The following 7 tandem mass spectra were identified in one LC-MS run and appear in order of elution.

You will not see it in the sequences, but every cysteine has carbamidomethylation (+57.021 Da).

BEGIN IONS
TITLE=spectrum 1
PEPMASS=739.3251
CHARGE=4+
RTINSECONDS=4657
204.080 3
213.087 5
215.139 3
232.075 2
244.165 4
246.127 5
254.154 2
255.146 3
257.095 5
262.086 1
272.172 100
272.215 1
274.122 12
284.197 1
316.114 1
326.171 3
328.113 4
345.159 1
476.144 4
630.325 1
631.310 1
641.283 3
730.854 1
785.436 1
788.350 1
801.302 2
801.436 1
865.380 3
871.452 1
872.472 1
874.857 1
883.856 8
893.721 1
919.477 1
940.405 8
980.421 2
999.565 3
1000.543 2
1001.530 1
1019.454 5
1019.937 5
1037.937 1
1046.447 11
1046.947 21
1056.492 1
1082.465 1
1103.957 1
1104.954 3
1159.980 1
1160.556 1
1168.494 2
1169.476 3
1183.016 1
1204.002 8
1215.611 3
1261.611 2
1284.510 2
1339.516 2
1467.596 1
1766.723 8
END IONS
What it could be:
1. LCAEDPDLPSDKDEDDAYMIDRDPR selected as M+3 | strong
Modifications: only the fixed ones
Elemental formula: C121H187N33O49S2
Share of listed intensity explained: 52%
Cleavages seen: 6 of 24
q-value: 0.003
Ion assignments: CA-CO internal 204.080, DP internal 213.087, CA internal 232.075, a2 246.127, y2-NH3 255.146, y2 272.172, b2 274.122, AED internal 316.114, PDL internal 326.171, DPD internal 328.113, b3 345.159, CAED internal 476.144, y20+++ 788.350, b7 801.302, y17++ 1019.454

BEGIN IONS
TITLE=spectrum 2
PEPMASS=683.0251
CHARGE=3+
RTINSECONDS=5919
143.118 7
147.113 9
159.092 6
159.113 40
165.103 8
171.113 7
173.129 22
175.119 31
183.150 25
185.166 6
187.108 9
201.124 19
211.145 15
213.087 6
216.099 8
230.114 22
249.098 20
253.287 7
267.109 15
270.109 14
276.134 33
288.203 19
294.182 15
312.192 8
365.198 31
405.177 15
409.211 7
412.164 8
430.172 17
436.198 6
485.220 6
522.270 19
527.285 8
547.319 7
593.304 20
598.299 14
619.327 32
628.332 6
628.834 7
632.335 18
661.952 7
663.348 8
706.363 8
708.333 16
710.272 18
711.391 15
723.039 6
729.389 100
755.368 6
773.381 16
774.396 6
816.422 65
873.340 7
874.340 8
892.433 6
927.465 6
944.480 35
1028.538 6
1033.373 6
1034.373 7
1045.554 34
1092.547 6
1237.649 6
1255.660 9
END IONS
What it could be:
1. SVFQESLPLTQSPSQELR selected as M+1 | strong
Modifications: none
Elemental formula: C89H144N24O31
Share of listed intensity explained: 61%
Cleavages seen: 8 of 17
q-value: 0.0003
Ion assignments: a2 159.113, SL-CO internal 173.129, y1 175.119, LP-CO internal 183.150, b2 187.108, SL internal 201.124, LP internal 211.145, QS internal 216.099, TQ internal 230.114, FQ internal 276.134, y2 288.203, PLT-H2O internal 294.182, PLT internal 312.192, y6++ 365.198, FQE internal 405.177, PLTQS internal 527.285, y11-H2O++ 619.327, y11++ 628.332, y11++ iso1 628.834, y5 632.335, y6 729.389, b7-H2O 773.381, y7 816.422, y8 944.480, y11-H2O 1237.649, y11 1255.660

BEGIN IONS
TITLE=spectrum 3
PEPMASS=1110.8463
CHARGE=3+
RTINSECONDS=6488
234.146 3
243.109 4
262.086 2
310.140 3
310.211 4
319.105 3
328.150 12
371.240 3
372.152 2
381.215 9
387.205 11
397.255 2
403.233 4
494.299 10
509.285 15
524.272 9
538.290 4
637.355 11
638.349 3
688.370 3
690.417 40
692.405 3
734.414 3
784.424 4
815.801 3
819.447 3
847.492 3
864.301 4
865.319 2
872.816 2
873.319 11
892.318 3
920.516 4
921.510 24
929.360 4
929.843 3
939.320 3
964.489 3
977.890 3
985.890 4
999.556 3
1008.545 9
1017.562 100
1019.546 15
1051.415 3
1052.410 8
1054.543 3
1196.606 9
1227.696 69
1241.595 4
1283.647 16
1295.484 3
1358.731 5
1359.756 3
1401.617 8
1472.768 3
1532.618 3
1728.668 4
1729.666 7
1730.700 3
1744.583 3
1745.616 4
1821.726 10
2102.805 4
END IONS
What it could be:
1. IICTGMNYADHCYEQNMPIPTEPVIFSK selected as M+2 | strong
Modifications: only the fixed ones
Elemental formula: C146H222N36O45S4
Share of listed intensity explained: 63%
Cleavages seen: 12 of 27
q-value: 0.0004
Ion assignments: y2 234.146, QN internal 243.109, CT internal 262.086, PTE-H2O internal 310.140, PVI internal 310.211, CTG internal 319.105, PTE internal 328.150, EQN internal 372.152, y3 381.215, b3 387.205, y4 494.299, y9++ 509.285, PTEPV internal 524.272, PIPTE internal 538.290, PTEPVI internal 637.355, y6 690.417, y7 819.447, y8 920.516, b16++ 985.890, y9-H2O 999.556, y9 1017.562, b17++ 1051.415, y11 1227.696, y12 1358.731, y13 1472.768, b14 1728.668, b14 iso1 1729.666

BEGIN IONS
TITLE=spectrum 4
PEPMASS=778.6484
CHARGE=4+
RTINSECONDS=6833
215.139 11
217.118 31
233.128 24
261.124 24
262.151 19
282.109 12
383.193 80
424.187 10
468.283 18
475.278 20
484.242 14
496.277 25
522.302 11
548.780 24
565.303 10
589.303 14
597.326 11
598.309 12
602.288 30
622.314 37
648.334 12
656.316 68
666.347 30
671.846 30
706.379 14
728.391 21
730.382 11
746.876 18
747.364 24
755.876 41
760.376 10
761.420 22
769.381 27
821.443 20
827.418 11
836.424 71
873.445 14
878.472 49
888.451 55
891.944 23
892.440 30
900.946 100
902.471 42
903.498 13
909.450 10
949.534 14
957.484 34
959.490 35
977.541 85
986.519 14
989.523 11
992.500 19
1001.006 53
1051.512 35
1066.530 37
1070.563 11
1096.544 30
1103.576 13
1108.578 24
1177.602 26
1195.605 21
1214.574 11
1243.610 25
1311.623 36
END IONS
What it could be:
1. GLTIHGLEGVMSLEDTLVFHAGTKPNESR selected as M+3 | very strong
Modifications: none
Elemental formula: C135H218N38O44S
Share of listed intensity explained: 56%
Cleavages seen: 17 of 28
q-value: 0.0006
Ion assignments: LT internal 215.139, y2 262.151, b5 522.302, y10++ 548.780, b12-H2O++ 589.303, b12++ 598.309, y5 602.288, y11++ 622.314, y12++ 671.846, y13++ 728.391, y6 730.382, b8 821.443, b16++ 827.418, y15++ 836.424, b9 878.472, y8 888.451, y16-H2O++ 891.944, y16-NH3++ 892.440, y16++ 900.946, y17++ 957.484, y9 959.490, b10 977.541, y18-NH3++ 992.500, y18++ 1001.006, y19++ 1066.530, y10 1096.544, b11 1108.578, b12-H2O 1177.602, b12 1195.605, y11 1243.610

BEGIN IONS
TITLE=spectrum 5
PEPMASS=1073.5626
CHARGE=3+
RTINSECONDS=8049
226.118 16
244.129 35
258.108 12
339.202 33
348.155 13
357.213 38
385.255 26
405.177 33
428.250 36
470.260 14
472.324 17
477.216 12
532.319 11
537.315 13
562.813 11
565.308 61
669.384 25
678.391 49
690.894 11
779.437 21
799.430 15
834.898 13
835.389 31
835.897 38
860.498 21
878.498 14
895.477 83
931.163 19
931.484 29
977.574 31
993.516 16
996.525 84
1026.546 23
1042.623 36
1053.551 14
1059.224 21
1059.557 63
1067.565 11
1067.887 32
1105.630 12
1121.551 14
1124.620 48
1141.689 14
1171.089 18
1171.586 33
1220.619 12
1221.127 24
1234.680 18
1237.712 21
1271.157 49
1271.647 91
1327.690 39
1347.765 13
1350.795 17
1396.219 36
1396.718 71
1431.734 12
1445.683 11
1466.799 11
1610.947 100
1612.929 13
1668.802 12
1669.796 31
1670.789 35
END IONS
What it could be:
1. [Carbamyl]-VTLAHLTVVQELCDMDLLKTPEHFPIR | strong
Modifications: carbamylation on the N-terminus
Elemental formula: C143H232N38O42S2
Share of listed intensity explained: 61%
Cleavages seen: 19 of 26
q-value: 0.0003
Ion assignments: b2-H2O 226.118, b2 244.129, QE internal 258.108, b3-H2O 339.202, b3 357.213, y3 385.255, b4 428.250, VQEL internal 470.260, y4 532.319, a5 537.315, y9++ 562.813, b5 565.308, y5 669.384, b6 678.391, b7 779.437, b8-H2O 860.498, b8 878.498, y7 895.477, b9 977.574, y8 996.525, precursor-H2O+++ 1067.565, precursor-NH3+++ 1067.887, b10 1105.630, y18++ 1121.551, y9 1124.620, y19++ 1171.089, y19++ iso1 1171.586, y20++ 1220.619, y20++ iso1 1221.127, b11 1234.680, y10 1237.712, y21++ 1271.157, y22++ 1327.690, b12 1347.765, y11 1350.795, y23++ 1396.219, y23++ iso1 1396.718, y24++ 1431.734

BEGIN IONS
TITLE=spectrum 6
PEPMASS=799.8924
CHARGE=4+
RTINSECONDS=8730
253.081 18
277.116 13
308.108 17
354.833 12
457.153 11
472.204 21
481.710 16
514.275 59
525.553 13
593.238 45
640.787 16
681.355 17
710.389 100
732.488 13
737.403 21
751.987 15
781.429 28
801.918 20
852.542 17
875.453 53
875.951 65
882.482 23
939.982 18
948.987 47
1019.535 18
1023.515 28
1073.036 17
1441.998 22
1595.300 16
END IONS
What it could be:
1. FCGLDPSTTATFFFEIVNQHTAPVPQGGR selected as M+2 | strong
Modifications: only the fixed ones
Elemental formula: C144H212N38O43S
Share of listed intensity explained: 70%
Cleavages seen: 12 of 28
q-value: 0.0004
Ion assignments: FE internal 277.116, b2 308.108, y5 514.275, b5 593.238, y7 710.389, y14++ 737.403, y8 781.429, y15++ 801.918, y16++ 875.453, y16++ iso1 875.951, y9 882.482, y17-H2O++ 939.982, y17++ 948.987, y10 1019.535, y19++ 1073.036

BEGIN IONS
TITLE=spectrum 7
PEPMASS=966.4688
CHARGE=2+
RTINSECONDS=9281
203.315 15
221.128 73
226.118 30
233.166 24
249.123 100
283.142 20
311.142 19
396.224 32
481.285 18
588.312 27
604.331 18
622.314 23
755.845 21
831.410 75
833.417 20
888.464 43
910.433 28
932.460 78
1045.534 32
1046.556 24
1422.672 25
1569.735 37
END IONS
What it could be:
1. TFLFDDFLTGWGENLR selected as M+1 | strong
Modifications: none
Elemental formula: C91H127N21O26
Share of listed intensity explained: 57%
Cleavages seen: 7 of 15
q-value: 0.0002
Ion assignments: a2 221.128, b2 249.123, y5 588.312, y7 831.410, y8 932.460, y9 1045.534, y12 1422.672, y13 1569.735

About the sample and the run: Species sampled: Nematostella vectensis. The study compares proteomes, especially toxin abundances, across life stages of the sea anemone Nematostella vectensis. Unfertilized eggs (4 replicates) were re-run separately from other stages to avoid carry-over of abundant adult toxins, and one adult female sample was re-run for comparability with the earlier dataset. Digestion was done with trypsin. Acquired on Q Exactive with HCD.